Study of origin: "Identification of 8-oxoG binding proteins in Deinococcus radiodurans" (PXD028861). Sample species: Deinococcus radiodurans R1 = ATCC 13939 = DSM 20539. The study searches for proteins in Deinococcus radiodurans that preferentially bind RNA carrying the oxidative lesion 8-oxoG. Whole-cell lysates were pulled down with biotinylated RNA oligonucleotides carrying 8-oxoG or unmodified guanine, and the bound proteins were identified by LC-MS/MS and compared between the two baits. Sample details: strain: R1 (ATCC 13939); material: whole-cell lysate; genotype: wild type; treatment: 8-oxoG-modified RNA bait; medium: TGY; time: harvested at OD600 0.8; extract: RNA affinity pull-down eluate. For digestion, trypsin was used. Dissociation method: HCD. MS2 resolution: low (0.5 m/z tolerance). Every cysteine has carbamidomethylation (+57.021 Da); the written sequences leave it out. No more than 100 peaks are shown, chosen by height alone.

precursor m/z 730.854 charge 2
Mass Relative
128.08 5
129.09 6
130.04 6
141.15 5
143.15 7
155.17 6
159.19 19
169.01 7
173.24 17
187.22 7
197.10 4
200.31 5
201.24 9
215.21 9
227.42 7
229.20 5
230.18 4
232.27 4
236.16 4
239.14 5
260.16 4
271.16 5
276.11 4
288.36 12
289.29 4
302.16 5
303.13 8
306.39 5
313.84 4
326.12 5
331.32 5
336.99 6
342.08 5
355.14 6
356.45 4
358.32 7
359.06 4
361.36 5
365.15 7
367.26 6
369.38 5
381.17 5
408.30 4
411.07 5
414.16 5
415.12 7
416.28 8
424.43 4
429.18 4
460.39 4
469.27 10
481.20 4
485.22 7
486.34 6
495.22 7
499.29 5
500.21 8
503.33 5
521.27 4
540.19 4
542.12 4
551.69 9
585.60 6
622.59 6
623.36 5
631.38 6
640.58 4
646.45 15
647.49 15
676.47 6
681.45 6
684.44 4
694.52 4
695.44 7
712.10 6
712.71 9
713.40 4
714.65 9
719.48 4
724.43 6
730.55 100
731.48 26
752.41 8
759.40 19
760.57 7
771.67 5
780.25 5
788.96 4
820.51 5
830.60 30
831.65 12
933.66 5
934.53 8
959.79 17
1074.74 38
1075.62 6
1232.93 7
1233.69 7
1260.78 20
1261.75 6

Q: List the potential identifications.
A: {"VTWDEALDDIAGR": 0.99}

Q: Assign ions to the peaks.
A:
mz,ion
159.19,Imm-W
173.24,a2
201.24,b2
215.21,y2-NH3
232.27,y2
303.13,y3
369.38,b3-H2O
416.28,y4
631.38,b5
646.45,y6
681.45,y12^2
684.44,b6-H2O
759.40,y7
760.57,y7 13C
830.60,y8
831.65,y8 13C
959.79,y9
1074.74,y10
1075.62,y10 13C
1260.78,y11
1261.75,y11 13C

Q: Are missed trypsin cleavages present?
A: No, none.

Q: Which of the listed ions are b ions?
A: b2 and b5.

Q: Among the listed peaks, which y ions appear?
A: y2, y3, y4, y6, y7, y8, y9, y10, y11 and y12.